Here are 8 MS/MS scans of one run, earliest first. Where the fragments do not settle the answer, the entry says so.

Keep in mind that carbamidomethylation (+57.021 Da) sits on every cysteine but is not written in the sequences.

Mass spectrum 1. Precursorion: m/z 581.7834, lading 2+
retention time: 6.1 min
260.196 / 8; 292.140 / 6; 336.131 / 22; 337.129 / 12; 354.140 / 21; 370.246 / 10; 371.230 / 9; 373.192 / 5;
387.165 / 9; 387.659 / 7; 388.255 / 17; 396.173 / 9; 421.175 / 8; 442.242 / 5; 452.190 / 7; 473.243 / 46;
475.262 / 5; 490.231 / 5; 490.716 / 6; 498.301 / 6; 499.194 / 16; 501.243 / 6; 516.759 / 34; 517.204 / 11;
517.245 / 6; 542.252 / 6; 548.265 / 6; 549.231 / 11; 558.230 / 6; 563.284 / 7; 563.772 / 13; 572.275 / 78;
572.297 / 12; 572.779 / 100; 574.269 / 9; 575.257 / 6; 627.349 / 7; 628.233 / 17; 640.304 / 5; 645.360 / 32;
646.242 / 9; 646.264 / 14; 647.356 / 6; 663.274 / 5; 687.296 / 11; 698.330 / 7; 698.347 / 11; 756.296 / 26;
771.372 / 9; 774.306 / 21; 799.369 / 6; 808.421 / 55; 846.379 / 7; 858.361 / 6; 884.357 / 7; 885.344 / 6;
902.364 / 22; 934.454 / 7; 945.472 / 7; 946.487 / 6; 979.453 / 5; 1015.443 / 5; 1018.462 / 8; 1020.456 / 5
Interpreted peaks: 572.779 (precursor-H2O^2+i), 572.275 (precursor-H2O^2), 808.421 (y6), 473.243 (y7^2), 516.759 (y8^2), 645.360 (y5), 756.296 (b6-H2O), 336.131 (b3-H2O), 902.364 (b7), 774.306 (b6), 354.140 (b3), 628.233 (b5-H2O), 388.255 (y3), 499.194 (b4-H2O), 549.231 (internal-YEQQ), 517.204 (b4), 370.246 (y3-H2O), 646.242 (b5), 371.230 (y3-NH3), 260.196 (y2), 421.175 (internal-YEQ), 627.349 (y5-H2O), 387.659 (b6^2), 945.472 (y7), 884.357 (b7-H2O), 885.344 (b7-NH3), 498.301 (y4-H2O), 558.230 (internal-HYEQ), 1015.443 (b8)
Putative peptide: ESHYEQQIK isolated at M+1 - 99%
Modifications: none

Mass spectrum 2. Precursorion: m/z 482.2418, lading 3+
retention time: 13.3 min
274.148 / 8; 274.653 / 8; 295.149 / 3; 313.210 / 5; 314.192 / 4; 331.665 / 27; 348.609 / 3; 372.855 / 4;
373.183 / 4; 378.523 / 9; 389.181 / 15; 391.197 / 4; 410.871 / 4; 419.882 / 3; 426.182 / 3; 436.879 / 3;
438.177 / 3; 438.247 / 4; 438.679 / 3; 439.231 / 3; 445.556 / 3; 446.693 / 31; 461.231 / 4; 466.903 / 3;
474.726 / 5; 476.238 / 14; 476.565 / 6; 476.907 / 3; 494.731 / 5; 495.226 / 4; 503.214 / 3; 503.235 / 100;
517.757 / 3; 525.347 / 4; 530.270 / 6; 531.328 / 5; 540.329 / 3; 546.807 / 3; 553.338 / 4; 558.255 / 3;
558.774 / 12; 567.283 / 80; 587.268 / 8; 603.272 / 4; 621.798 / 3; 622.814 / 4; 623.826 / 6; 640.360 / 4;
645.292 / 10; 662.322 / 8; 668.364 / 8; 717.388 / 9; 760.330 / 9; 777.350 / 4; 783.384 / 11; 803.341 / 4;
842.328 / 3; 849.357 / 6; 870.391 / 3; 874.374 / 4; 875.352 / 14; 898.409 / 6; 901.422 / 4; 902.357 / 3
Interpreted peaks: 503.235 (y8^2), 567.283 (y9^2), 446.693 (y7^2), 331.665 (y5^2), 389.181 (y6^2), 476.238 (precursor-H2O^3), 875.352 (y7-NH3), 558.774 (y9-NH3^2), 783.384 (b7), 645.292 (y5-NH3), 760.330 (y6-NH3), 378.523 (y9^3), 668.364 (b6), 662.322 (y5), 274.148 (y4^2), 898.409 (b8), 530.270 (y4-NH3), 476.565 (precursor-NH3^3), 623.826 (y10^2), 313.210 (y2-H2O), 777.350 (y6), 874.374 (y7-H2O), 314.192 (y2-NH3), 373.183 (internal-SER), 553.338 (b5), 438.679 (y7-NH3^2+i), 438.177 (y7-NH3^2)
Putative peptide: [-18.0106]-ESIKLDDDSERR - 70%

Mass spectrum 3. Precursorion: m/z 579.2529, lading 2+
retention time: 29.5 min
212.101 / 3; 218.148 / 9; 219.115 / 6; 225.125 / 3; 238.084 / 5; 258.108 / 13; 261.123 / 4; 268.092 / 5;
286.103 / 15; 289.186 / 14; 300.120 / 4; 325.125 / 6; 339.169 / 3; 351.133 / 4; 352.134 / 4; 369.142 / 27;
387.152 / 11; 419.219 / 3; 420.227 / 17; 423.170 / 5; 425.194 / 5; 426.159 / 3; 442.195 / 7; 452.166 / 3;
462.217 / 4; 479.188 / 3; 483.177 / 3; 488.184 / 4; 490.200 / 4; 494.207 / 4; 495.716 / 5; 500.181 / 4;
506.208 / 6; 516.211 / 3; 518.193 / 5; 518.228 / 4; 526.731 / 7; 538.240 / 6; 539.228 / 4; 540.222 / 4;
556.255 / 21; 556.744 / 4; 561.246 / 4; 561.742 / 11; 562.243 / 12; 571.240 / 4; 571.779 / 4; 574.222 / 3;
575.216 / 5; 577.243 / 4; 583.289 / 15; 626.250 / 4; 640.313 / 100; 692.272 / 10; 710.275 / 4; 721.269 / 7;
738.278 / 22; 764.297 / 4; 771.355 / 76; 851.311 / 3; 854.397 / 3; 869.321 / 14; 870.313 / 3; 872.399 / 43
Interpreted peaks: 640.313 (y6), 771.355 (y7), 872.399 (y8), 369.142 (b4-H2O), 738.278 (b7), 420.227 (y4), 286.103 (b3), 583.289 (y5), 289.186 (y3), 869.321 (b8), 258.108 (a3), 387.152 (b4), 218.148 (y2), 268.092 (b3-H2O), 518.193 (b5), 575.216 (b6), 423.170 (internal-GYMA), 352.134 (internal-MGY), 490.200 (a5), 500.181 (b5-H2O), 483.177 (internal-MGYM), 854.397 (y8-H2O), 851.311 (b8-H2O)
Putative peptide: DT[-18.0106]STMGYMAAK - 40%; or DTS[-18.0106]TMGYMAAK - 30%; or D[-18.0106]TSTMGYMAAK - 20%

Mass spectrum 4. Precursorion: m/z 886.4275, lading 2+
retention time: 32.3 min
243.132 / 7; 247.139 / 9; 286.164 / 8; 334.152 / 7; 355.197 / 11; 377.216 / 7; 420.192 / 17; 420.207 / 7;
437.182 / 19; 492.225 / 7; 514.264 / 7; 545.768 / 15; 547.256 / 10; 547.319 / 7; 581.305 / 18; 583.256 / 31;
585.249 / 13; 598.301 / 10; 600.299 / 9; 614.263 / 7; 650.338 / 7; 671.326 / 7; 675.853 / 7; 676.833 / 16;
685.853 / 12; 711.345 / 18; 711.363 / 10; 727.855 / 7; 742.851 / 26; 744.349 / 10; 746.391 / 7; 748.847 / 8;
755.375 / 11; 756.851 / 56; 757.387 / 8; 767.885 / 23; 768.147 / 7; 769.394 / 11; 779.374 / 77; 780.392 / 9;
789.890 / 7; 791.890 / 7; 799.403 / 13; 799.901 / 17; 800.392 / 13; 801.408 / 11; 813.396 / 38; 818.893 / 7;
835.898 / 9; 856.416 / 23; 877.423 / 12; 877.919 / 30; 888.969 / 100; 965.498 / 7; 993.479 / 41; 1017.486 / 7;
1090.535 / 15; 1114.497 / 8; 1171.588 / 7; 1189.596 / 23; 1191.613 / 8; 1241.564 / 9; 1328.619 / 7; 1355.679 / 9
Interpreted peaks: 779.374 (y6), 756.851 (b14^2), 993.479 (b10), 813.396 (b15^2), 583.256 (y4), 877.919 (precursor-NH3^2), 856.416 (b9), 1189.596 (b12), 420.192 (y3), 676.833 (b13^2), 545.768 (b11^2), 1090.535 (b11), 800.392 (y14^2), 877.423 (precursor-H2O^2), 755.375 (b8), 355.197 (b4-H2O), 835.898 (y15^2), 600.299 (b7-H2O), 1241.564 (y10), 1017.486 (y8), 1328.619 (y11), 1171.588 (b12-H2O), 243.132 (y2-NH3)
Putative peptide: TALSASSHTHPVYCLQ - 99%
Modifications: only the fixed ones

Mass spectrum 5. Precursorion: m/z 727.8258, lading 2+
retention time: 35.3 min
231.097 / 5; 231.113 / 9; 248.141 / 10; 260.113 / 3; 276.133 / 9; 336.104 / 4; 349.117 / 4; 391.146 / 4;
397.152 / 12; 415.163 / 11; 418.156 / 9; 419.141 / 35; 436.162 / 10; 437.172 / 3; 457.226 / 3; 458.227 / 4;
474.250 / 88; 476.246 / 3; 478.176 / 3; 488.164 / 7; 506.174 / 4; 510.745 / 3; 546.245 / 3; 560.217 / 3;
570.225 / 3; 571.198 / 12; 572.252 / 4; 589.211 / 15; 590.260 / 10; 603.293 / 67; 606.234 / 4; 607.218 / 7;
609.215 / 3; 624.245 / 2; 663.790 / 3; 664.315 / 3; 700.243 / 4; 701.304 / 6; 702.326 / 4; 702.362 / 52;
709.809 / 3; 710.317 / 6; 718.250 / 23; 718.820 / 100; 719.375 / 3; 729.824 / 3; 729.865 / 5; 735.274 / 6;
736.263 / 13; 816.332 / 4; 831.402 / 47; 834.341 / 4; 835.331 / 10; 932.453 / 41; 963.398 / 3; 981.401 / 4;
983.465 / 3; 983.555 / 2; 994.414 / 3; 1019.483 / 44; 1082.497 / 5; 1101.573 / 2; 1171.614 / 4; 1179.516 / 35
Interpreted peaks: 718.820 (precursor-H2O^2), 474.250 (y4), 603.293 (y5), 702.362 (y6), 831.402 (y7), 1019.483 (y9), 932.453 (y8), 1179.516 (y10), 419.141 (b3-NH3), 736.263 (b6-NH3), 415.163 (internal-EPMG), 590.260 (y10^2), 436.162 (b3), 248.141 (a2), 835.331 (b7-NH3), 418.156 (b3-H2O), 276.133 (b2), 607.218 (b5-NH3), 735.274 (b6-H2O), 231.097 (internal-TE), 606.234 (b5-H2O), 834.341 (b7-H2O), 506.174 (b4-NH3), 981.401 (b8), 349.117 (internal-CST), 457.226 (y4-NH3), 663.790 (y11^2), 624.245 (b5)
Putative peptide: QFCSTEVEPMGR[+14.0157] - 85%
Modifications: methylation on R12

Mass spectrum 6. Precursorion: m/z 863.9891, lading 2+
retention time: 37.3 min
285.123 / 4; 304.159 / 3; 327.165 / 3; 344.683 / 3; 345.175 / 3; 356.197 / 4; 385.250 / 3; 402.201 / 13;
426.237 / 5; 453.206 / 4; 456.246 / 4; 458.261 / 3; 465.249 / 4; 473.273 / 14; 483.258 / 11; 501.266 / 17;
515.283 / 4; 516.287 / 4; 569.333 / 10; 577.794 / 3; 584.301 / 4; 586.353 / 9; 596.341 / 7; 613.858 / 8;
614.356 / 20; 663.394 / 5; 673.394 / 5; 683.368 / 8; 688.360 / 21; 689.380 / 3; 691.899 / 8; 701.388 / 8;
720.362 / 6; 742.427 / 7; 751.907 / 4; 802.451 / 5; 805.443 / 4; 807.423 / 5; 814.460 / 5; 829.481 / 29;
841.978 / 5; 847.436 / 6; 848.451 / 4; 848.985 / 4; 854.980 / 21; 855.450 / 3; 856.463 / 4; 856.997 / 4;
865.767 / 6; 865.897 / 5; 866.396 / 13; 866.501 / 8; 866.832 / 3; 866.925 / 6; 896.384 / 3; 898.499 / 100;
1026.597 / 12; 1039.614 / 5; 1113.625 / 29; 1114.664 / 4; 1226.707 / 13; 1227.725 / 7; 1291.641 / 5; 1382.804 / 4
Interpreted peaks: 898.499 (y8), 829.481 (b9), 1113.625 (y10), 854.980 (precursor-H2O^2), 688.360 (y6), 614.356 (b7), 501.266 (b6), 473.273 (a6), 402.201 (b5), 1226.707 (y11), 1026.597 (y9), 483.258 (b6-H2O), 586.353 (a7), 683.368 (b8-H2O), 613.858 (y11^2), 701.388 (b8), 691.899 (y13^2), 596.341 (b7-H2O), 742.427 (y14^2), 1039.614 (b11), 663.394 (y12^2), 814.460 (y16^2), 1382.804 (y13), 805.443 (y16-H2O^2), 327.165 (b4-H2O), 345.175 (b4)
Putative peptide: VGSTGVLSKPLPVSSE[+14.0157]R - 70%; or VGSTGVLSKPLPVSSER[+14.0157] - 5%

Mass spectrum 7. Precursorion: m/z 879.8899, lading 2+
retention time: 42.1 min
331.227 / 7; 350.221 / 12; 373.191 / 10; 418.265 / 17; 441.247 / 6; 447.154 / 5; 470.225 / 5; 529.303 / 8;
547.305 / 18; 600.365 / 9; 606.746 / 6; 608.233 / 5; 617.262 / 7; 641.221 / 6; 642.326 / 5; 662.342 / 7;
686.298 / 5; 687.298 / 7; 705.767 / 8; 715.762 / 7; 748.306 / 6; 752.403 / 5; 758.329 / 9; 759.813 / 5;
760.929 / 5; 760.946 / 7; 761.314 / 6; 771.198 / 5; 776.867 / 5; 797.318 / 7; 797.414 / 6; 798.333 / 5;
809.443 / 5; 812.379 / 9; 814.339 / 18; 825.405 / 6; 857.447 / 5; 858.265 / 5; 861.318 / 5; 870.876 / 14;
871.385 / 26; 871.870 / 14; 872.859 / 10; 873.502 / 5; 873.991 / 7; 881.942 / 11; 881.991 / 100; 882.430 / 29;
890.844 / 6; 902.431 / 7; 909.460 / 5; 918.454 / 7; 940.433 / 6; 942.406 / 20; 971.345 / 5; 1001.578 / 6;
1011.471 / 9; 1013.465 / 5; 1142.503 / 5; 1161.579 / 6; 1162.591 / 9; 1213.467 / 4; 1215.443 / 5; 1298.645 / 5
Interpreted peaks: 871.385 (precursor-NH3^2), 547.305 (y5), 418.265 (y4), 870.876 (precursor-H2O^2), 373.191 (b3), 812.379 (y7), 1011.471 (y9), 529.303 (y5-H2O), 617.262 (b5), 331.227 (y3), 940.433 (y8), 748.306 (b6), 447.154 (internal-DEMA), 1142.503 (y10)
Putative peptide: MLQDEMAQQDESIAK with a sodium ion in place of a proton (+21.982 Da) (unlocalised) - 90%

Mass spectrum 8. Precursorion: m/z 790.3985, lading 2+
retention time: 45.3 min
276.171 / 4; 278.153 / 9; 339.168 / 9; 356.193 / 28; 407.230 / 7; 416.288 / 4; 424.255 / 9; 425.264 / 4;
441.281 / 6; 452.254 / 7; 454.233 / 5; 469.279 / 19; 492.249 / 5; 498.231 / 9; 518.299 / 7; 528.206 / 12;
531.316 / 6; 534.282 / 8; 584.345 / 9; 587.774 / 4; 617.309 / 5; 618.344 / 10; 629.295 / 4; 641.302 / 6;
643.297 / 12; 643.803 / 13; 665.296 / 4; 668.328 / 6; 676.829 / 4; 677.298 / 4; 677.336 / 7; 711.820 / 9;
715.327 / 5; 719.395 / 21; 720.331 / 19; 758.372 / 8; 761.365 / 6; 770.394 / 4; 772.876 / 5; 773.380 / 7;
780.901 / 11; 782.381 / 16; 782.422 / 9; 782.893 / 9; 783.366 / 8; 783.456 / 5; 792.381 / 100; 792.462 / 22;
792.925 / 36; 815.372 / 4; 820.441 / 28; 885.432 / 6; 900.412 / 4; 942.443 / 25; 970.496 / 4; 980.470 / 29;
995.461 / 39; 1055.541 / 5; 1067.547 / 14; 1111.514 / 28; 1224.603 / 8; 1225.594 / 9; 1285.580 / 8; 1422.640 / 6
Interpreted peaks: 980.470 (y9), 1111.514 (y10), 820.441 (y8), 356.193 (b3), 719.395 (y7), 469.279 (b4), 618.344 (y6), 339.168 (b3-NH3), 1224.603 (y11), 677.336 (y12^2+i), 452.254 (b4-NH3), 531.316 (y5), 668.328 (y12-NH3^2), 441.281 (a4), 676.829 (y12^2), 416.288 (y4)
Putative peptide: LNQIMCTTSN[+0.9840]GLVK - 98%
Modifications: deamidation on N10

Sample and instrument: Species: Adineta vaga. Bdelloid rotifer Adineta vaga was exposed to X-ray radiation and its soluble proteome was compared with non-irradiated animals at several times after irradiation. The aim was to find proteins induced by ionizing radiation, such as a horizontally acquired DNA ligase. The sample: material: whole animal soluble protein extract. Proteins were cut into peptides with trypsin. Run on timsTOF Pro.